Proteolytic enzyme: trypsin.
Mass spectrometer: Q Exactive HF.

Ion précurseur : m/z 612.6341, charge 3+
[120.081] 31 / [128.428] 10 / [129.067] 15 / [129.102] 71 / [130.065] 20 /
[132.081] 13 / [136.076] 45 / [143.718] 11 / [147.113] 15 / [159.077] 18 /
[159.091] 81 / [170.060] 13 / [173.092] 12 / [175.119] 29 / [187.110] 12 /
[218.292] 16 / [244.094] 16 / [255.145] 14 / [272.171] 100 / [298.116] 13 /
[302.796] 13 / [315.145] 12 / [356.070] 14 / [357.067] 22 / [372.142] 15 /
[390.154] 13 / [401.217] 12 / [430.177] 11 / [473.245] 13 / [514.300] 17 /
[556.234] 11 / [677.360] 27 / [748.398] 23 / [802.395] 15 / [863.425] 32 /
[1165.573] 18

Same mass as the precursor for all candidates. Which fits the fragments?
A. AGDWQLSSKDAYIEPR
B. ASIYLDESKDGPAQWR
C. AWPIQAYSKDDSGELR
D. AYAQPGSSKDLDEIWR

(A)
The matched b and y ions number 11 for A, 2 for B, 1 for C and 1 for D.

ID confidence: almost certain, 99%
Fragment annotation:
m/z 129.067: b2
m/z 136.076: immonium Y
m/z 159.091: immonium W
m/z 175.119: y1
m/z 244.094: b3
m/z 255.145: y2-NH3
m/z 272.171: y2
m/z 315.145: int. WQ
m/z 401.217: y3
m/z 430.177: b4
m/z 514.300: y4
m/z 677.360: y5
m/z 748.398: y6
m/z 863.425: y7
m/z 1165.573: y10